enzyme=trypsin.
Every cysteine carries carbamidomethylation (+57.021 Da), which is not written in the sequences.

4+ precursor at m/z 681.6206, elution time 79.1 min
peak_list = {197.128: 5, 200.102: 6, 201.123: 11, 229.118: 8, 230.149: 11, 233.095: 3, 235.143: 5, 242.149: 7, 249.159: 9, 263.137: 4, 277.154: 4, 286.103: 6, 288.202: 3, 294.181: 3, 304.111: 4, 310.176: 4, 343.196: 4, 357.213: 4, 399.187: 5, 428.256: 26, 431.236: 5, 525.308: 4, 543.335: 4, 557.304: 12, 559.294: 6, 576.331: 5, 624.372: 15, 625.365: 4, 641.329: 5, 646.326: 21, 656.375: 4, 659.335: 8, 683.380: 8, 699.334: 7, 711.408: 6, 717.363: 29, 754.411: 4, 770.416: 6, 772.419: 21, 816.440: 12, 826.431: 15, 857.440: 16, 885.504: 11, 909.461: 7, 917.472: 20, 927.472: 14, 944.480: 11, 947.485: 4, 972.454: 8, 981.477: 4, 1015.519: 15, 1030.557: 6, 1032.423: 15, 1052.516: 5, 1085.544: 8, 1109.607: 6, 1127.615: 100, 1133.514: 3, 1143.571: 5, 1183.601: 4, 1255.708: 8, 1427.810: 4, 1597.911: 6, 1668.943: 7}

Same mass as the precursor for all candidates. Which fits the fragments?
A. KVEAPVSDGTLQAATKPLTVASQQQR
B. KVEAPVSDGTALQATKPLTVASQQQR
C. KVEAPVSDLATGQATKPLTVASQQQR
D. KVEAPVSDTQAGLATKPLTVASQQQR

(D)
Counting the matched b and y ions gives 16 for A, 17 for B, 16 for C and 20 for D.

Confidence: 0.99
Matched peaks: int PV = 197.13, int QA = 200.10, int TV = 201.12, int VE = 229.12, int TK = 230.15, int AGL = 242.15, int GLAT = 343.20, b3 = 357.21, int PVSD = 399.19, b4 = 428.26, y3 = 431.24, b5 = 525.31, y4 = 559.29, b6 = 624.37, y5 = 646.33, b7 = 711.41, y6 = 717.36, y7 = 816.44, b8 = 826.43, b9-H2O = 909.46, y8 = 917.47, b9 = 927.47, y9 = 1030.56, y10-H2O = 1109.61, y10 = 1127.62, b12 = 1183.60, y11 = 1255.71, y13 = 1427.81, y15 = 1597.91, y16 = 1668.94